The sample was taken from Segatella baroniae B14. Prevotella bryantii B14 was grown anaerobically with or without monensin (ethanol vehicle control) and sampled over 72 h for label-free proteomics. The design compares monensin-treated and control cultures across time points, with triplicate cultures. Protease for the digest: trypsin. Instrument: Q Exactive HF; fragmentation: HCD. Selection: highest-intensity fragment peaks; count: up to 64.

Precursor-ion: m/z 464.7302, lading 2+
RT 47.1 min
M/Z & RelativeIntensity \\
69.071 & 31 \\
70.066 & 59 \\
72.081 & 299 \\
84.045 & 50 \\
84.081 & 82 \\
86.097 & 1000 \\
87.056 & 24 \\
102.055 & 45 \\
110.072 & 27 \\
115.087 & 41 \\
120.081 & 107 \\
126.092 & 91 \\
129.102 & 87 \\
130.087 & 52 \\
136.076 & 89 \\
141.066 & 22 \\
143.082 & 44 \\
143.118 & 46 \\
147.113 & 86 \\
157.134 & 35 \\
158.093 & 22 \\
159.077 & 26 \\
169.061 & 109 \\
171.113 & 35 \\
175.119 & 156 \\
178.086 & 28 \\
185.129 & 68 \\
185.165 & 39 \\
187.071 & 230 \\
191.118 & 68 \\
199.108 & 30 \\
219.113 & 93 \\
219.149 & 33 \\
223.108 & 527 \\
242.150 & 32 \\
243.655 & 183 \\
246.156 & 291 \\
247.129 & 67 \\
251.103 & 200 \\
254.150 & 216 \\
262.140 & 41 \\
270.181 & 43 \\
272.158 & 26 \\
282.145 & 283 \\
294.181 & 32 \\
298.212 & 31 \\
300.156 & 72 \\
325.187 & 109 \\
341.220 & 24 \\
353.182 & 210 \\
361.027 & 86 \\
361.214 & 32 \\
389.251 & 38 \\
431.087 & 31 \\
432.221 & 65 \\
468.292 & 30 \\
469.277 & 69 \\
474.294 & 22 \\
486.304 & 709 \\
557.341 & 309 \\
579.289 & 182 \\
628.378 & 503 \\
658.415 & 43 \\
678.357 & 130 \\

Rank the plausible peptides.
SYVFADAR [near certain, 99%]

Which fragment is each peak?
72.08: immonium V
120.08: immonium F
136.08: immonium Y
158.09: y1-NH3
175.12: y1
223.11: a2
246.16: y2
251.10: b2
432.22: y4
579.29: y5
678.36: y6

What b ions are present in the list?
b2.